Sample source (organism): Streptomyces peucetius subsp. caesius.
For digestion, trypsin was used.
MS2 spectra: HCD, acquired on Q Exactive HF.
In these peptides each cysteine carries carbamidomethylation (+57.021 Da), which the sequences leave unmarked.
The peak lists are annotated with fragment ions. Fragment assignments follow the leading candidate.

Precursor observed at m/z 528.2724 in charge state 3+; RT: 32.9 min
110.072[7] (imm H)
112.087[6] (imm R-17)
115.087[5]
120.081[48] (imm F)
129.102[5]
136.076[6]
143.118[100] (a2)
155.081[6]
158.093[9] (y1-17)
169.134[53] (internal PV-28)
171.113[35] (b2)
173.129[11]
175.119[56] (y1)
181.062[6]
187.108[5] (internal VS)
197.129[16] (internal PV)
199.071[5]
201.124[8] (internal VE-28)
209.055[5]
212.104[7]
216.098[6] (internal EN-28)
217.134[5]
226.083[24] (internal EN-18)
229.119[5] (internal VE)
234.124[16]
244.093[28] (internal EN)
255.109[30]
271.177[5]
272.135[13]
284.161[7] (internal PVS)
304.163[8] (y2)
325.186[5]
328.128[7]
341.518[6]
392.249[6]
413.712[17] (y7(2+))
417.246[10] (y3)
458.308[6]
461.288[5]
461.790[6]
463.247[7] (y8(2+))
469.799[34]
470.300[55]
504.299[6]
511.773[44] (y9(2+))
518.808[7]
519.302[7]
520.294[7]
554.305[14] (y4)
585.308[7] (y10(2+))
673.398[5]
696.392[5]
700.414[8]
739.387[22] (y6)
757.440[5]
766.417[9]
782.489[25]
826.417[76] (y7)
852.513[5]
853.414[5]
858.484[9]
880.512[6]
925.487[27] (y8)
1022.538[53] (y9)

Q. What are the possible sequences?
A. AVENFPVSGQHLER
P(correct): 0.99

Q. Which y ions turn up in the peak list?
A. y1, y2, y3, y4, y6, y7, y8, y9 and y10.

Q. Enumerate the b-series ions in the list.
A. b2.

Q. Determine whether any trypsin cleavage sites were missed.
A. No site was missed.